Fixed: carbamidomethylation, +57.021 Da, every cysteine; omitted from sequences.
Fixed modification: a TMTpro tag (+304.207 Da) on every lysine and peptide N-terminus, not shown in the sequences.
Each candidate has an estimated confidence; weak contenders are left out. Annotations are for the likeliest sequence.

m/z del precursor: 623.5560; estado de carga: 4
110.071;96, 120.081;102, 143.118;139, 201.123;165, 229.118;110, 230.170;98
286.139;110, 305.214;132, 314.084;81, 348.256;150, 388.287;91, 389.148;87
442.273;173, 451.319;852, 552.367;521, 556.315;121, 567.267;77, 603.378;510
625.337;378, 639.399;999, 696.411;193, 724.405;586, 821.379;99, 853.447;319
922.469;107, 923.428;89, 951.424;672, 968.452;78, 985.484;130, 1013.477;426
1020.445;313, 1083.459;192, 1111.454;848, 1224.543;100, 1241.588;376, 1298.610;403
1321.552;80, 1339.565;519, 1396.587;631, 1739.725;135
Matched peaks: [(451.319, "y1 +K"), (552.367, "y2 +T"), (639.399, "y3 +S"), (968.452, "y14^2"), (442.273, "b1 +H"), (556.315, "b2 +N"), (951.424, "b5 +S(+79.97)VE"), (1111.454, "b6 +C"), (1224.543, "b7 +L"), (1339.565, "b8 +D"), (1396.587, "b9 +G"), (1739.725, "b12 +LDD"), (625.337, "b3-H3PO4"), (724.405, "b4-H3PO4"), (853.447, "b5-H3PO4"), (1013.477, "b6-H3PO4"), (1241.588, "b8-H3PO4"), (1321.552, "b8-H2O"), (1298.610, "b9-H3PO4"), (821.379, "b12-H3PO4^2"), (923.428, "a5"), (1083.459, "a6"), (201.123, "int(IS)"), (229.118, "int(VE)"), (286.139, "int(LDG)"), (389.148, "int(VEC)"), (110.071, "imm(H)"), (305.214, "tag ion")]
Peptide: HNS(+79.97)VECLDGLDDISTK
How sure: 0.99
Modified residues: phosphorylation on S3; Precursor error: -0.4 ppm; Share of listed intensity explained: 82%; Protein: G protein-activated inward rectifier potassium channel 1 (Kcnj3, P63251); Order taken from the database: S3-E5, L10-D12

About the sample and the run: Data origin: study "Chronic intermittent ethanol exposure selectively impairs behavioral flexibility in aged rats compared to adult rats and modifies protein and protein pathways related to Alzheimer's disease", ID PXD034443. The biological material was derived from Rattus norvegicus. The digest was prepared with trypsin. Acquisition instrument: Q Exactive HF.